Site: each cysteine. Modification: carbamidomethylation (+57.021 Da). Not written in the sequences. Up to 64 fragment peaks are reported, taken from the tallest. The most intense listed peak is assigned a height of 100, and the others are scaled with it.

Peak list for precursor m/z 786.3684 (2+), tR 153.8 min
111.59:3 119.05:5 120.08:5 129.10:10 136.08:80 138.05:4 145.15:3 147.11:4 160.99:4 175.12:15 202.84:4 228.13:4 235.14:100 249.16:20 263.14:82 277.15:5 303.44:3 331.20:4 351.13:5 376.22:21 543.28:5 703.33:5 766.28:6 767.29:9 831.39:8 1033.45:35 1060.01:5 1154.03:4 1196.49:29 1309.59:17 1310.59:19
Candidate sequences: {"YVLYSDQNNNWR": "99%"}
Monoisotopic mass: 1570.7165 Da
Error: +3.7 ppm
Precursor neutral mass: 1570.722 Da
Order not fixed by the main ion series: Y1-V2, S5-D6, N8-W11
Matched peaks:
111.59 3 none
119.05 5 none
120.08 5 none
129.10 10 none
136.08 80 imm(Y)
138.05 4 none
145.15 3 none
147.11 4 none
160.99 4 none
175.12 15 y(1)
202.84 4 none
228.13 4 none
235.14 100 a(2)
249.16 20 internal-LY-CO
263.14 82 b(2)
277.15 5 internal-LY
303.44 3 none
331.20 4 none
351.13 5 none
376.22 21 b(3)
543.28 5 none
703.33 5 y(5)
766.28 6 none
767.29 9 none
831.39 8 y(6)
1033.45 35 y(8)
1060.01 5 none
1154.03 4 none
1196.49 29 y(9)
1309.59 17 y(10)
1310.59 19 y(10) isotope

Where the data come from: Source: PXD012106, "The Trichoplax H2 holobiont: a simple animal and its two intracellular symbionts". The sample material stems from Trichoplax sp. H2. Proteolysis: trypsin. Spectra were recorded on Q Exactive using HCD fragmentation.